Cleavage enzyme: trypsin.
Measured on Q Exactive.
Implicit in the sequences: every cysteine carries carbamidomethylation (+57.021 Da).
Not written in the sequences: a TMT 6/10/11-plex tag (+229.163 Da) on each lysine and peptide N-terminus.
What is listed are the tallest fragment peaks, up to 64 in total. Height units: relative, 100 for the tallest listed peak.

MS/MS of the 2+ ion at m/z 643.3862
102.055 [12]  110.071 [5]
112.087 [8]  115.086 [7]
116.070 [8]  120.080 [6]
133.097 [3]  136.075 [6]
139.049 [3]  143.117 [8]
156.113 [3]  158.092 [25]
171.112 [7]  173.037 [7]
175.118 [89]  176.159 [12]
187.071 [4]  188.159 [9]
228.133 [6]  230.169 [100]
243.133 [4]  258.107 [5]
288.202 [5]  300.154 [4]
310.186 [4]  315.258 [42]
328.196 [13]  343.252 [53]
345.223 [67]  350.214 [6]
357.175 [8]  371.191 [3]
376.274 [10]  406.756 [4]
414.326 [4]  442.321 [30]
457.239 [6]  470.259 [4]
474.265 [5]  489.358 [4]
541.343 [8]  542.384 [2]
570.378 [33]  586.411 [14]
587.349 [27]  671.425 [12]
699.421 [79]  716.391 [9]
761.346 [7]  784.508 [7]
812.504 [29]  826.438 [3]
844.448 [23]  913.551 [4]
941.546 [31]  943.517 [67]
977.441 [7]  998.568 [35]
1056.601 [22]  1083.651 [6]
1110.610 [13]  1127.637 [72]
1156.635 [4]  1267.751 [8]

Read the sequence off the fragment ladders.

In neutral form, the 2+ precursor at m/z 643.3862 has a mass of 1284.758 Da.

From the C-terminus, the y series, with water plus one proton (19.018) as its origin:
y1 175.118: +156.100 = R
y2 288.202: +113.084 = L/I
y3 345.223: +57.021 = G
y4 474.265: +129.042 = E
y5 587.349: +113.084 = L/I
y6 716.391: +129.042 = E
y7 844.448: +128.057 = Q
y8 943.517: +99.069 = V
What is left from the last y ion to MH+: 342.25 = L/I with the terminal +229.16

b series | from N-terminus | start H+ (1.007):
b1 343.252: +342.245 = L/I with the terminal +229.16
b2 442.321: +99.069 = V
b3 570.378: +128.057 = Q
b4 699.421: +129.043 = E
b5 812.504: +113.083 = L/I
b6 941.546: +129.042 = E
b7 998.568: +57.022 = G
(MH+ - H2O) less the final b ion: 269.19 = tentatively L/I + R, order unknown

This spectrum was matched to IVQEIEGLR, which has a computed mass of 1284.760 Da. The ladders do not distinguish L from I.

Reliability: 0.99
Assigned peaks: 230.169 is intact tag, 175.118 is y1, 699.421 is b4, 345.223 is y3, 943.517 is y8, 343.252 is b1, 315.258 is a1, 998.568 is b7, 570.378 is b3, 941.546 is b6, 442.321 is b2, 812.504 is b5, 587.349 is y5, 158.092 is y1-NH3, 844.448 is y7, 328.196 is y3-NH3, 102.055 is E immonium, 671.425 is a4, 716.391 is y6, 143.117 is GL-CO internal, 112.087 is R-NH3 immonium, 357.175 is VQE internal, 171.112 is GL internal, 784.508 is a5, 228.133 is VQ internal, 457.239 is y4-NH3, 288.202 is y2, 474.265 is y4, 258.107 is QE internal, 187.071 is EG internal, 300.154 is IEG internal, 913.551 is a6, 414.326 is a2, 470.259 is VQEI internal, 243.133 is EI internal, 826.438 is y7-H2O, 371.191 is QEI internal, 542.384 is a3